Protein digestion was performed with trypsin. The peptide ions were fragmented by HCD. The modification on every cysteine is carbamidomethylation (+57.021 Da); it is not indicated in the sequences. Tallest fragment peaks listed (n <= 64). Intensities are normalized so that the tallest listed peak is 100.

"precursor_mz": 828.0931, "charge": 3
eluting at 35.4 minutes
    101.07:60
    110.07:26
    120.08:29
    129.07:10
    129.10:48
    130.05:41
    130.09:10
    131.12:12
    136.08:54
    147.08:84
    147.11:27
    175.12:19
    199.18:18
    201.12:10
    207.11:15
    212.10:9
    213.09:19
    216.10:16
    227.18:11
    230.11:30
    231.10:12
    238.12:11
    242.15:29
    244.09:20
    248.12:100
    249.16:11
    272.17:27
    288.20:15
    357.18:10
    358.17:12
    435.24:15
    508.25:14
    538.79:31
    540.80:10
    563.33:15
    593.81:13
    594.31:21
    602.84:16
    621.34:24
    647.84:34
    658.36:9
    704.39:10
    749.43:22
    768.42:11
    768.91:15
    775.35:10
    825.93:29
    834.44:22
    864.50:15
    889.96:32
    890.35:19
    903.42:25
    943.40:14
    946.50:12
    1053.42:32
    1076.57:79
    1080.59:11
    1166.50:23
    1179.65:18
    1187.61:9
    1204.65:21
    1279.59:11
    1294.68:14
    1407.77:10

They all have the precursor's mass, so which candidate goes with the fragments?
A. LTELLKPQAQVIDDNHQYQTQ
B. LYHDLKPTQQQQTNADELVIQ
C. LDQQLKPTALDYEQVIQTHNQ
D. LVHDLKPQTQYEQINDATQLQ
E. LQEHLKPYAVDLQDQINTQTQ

LQEHLKPYAVDLQDQINTQTQ (E).

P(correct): 99%
Ion assignments: imm. Q = 101.07 | imm. H = 110.07 | y1-H2O = 129.07 | y1-NH3 = 130.05 | imm. Y = 136.08 | y1 = 147.08 | int. NT = 216.10 | y2-H2O = 230.11 | y2-NH3 = 231.10 | b2 = 242.15 | int. QD = 244.09 | y2 = 248.12 | int. DLQ = 357.18 | y3-H2O = 358.17 | b4 = 508.25 | b9^2+ = 540.80 | b5 = 621.34 | b11^2+ = 647.84 | b12^2+ = 704.39 | b6 = 749.43 | b13^2+ = 768.42 | b13^2+ 13C = 768.91 | b14^2+ = 825.93 | b15^2+ = 889.96 | b16^2+ = 946.50 | b9 = 1080.59 | b10 = 1179.65 | b11 = 1294.68 | b12 = 1407.77